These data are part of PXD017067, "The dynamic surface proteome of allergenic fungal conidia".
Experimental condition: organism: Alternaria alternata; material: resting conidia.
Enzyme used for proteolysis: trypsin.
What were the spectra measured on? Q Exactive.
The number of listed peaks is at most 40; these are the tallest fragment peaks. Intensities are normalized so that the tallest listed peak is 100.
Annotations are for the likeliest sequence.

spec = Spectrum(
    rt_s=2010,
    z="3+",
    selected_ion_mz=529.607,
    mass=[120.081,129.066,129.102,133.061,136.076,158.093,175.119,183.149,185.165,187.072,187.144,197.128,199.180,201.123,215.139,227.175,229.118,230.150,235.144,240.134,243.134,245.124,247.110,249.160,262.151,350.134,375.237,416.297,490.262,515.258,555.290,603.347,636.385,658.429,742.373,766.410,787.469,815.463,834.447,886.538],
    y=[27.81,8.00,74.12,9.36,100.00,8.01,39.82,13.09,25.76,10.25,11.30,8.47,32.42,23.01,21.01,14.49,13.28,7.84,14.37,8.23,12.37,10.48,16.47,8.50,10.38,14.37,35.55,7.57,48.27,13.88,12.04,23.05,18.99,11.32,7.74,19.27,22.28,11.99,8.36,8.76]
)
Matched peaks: 136.08: imm. Y, 490.26: y4, 175.12: y1, 375.24: y3, 603.35: y5, 766.41: y6, 350.13: internal YGE, 245.12: y2-NH3, 262.15: y2, 158.09: y1-NH3, 230.15: b2
Sequences that fit:
#1 TKYGEIEYLDISR, confident, 99%
Modifications: none
Chemical formula: C71H111N17O24
Calculated monoisotopic mass: 1585.7988 Da
Matched intensity: 40%
Bonds covered: 7 of 12
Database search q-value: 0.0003
Neutral mass: 1585.799 Da
Stretches of unproven order: T1-K2, Y3-E7